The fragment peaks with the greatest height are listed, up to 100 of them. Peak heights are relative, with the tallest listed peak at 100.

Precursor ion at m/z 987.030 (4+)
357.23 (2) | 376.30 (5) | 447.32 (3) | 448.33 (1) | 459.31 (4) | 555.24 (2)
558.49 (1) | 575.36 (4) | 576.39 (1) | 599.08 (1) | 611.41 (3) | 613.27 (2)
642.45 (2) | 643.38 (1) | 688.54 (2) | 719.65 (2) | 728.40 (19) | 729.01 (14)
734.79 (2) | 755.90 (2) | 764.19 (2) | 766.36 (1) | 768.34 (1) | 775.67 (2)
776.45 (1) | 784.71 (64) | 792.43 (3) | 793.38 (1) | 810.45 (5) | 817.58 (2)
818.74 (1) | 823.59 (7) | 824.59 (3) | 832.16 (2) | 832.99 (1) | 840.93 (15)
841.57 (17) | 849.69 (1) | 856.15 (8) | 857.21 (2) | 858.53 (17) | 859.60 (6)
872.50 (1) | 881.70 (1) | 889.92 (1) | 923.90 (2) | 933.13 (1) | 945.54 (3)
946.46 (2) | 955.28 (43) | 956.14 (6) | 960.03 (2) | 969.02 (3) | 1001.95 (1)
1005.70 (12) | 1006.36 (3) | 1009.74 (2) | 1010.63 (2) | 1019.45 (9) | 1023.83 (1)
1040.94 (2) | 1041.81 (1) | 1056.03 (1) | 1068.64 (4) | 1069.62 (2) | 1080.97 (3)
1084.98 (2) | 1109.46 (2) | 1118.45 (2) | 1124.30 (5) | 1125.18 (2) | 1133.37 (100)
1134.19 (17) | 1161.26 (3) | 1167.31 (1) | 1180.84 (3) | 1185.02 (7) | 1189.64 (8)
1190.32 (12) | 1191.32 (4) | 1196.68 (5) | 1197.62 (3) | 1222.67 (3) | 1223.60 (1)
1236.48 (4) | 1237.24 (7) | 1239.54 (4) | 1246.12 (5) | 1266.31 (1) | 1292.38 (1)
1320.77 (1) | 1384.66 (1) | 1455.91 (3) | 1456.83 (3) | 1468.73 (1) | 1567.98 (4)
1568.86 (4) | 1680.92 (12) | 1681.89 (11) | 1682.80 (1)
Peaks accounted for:
mz,ion
376.30,y_1
447.32,y_2
575.36,y_3
945.54,y_6
1455.91,y_11
728.40,y_11++
856.15,y_14++
1005.70,y_17++
1133.37,y_20++
1189.64,y_21++
1239.54,y_22++
459.31,b_2
858.53,b_6
1068.64,b_8
1196.68,b_9
1567.98,b_13
784.71,b_13++
1680.92,b_14
840.93,b_14++
1019.45,b_18++
955.28,y_16++ or b_7
448.33,y_2 M+1
576.39,y_3 M+1
859.60,b_6 M+1
946.46,y_6 M+1
1069.62,b_8 M+1
1197.62,b_9 M+1
1456.83,y_11 M+1
1568.86,b_13 M+1
1681.89,b_14 M+1
Shortlist:
* [TMT6plex]-TQPSSQPLQSGQVLPSATPTPSAPPTSQQELQAK[TMT6plex] - 99%
PTMs: a TMT 6/10/11-plex tag on the N-terminus and a TMT 6/10/11-plex tag on K34
Formula: C165[13C]8H284N44[15N]2O58
Calculated monoisotopic mass: 3944.0897 Da
Share of listed intensity explained: 64%
Bonds covered: 15 of 33
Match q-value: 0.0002
Source protein: Nuclear receptor coactivator 5 (NCOA5, Q9HCD5)
Location: 401-434
Observed mass: 3944.091 Da

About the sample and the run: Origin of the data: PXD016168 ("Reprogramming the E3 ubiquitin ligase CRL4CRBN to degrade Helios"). The sample derives from Homo sapiens. Urea lysis, reduction/alkylation, methanol/chloroform precipitation, LysC/trypsin digestion, TMT 11-plex labelling, high-pH reversed-phase fractionation into 24 pooled fractions; nanoLC 190 min gradient on Orbitrap Fusion Lumos. Sample conditions: run type: fraction series; strain: Jurkat; material: cells; health: T-cell acute lymphoblastic leukemia cell line; time: 4 hours; tmt channels: vehicle (DMSO) x3, ALV1 1 µM, ALV2 1 µM; fraction: 22. Enzyme: trypsin. Mass spectrometer: Orbitrap Fusion Lumos. Fragmentation method: CID. Fragment masses are of low resolution, good to about 0.5 m/z.